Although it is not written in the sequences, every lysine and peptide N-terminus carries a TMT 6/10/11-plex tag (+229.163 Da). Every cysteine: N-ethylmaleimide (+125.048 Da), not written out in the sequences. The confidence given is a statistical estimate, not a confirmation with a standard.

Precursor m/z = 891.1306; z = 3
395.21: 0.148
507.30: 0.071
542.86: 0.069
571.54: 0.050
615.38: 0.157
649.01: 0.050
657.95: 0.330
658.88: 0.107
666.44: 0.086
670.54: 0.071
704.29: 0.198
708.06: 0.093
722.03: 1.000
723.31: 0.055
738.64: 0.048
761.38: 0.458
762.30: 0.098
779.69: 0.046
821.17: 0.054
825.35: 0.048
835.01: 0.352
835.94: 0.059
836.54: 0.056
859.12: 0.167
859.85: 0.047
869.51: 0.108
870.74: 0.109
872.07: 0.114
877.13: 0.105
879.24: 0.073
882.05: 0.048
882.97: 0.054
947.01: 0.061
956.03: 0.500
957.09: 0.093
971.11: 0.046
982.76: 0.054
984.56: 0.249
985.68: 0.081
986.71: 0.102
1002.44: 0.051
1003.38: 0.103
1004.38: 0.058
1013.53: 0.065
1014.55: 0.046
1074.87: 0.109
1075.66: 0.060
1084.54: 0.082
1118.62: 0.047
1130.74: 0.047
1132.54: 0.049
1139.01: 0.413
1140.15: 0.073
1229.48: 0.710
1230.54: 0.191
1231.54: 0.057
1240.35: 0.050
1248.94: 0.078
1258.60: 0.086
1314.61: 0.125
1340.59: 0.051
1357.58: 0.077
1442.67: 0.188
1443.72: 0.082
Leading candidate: RWQLTVATEQPELEGPPDGYR
Confidence: 99%
PTMs: only the fixed ones; Molecular formula: C116[13C]4H184N31[15N]O37; Error: +3.6 ppm; Matched intensity: 70%; Observed mass: 2670.370 Da; Residues whose order the peaks leave open: R1-Q3, L4-T5, T8-E9, L13-E14, P16-D18, G19-R21
Fragment assignments:
y3 395.21
y6 704.29
y7 761.38
y9 1003.38
y10 1132.54
y11 1229.48
y11²⁺ 615.38
y12 1357.58
y16²⁺ 879.24
y18²⁺ 986.71
b6 1013.53
b6²⁺ 507.30
b7 1084.54
b7²⁺ 542.86
b9 1314.61
b9²⁺ 657.95
b10 1442.67
b10²⁺ 722.03
b12²⁺ 835.01
b14²⁺ 956.03
b15²⁺ 984.56
b18²⁺ 1139.01
b14-H2O²⁺ 947.01
y7+i 762.30
y9+i 1004.38
b6+i 1014.55
y11+i 1230.54
b10+i 1443.72

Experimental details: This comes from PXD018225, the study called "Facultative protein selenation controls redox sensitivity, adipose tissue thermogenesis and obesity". The biological source of the sample is Mus musculus. Digestion was done with trypsin. The spectra come from LTQ Orbitrap Velos, and fragmentation was by CID. MS2 resolution: low (0.5 m/z tolerance).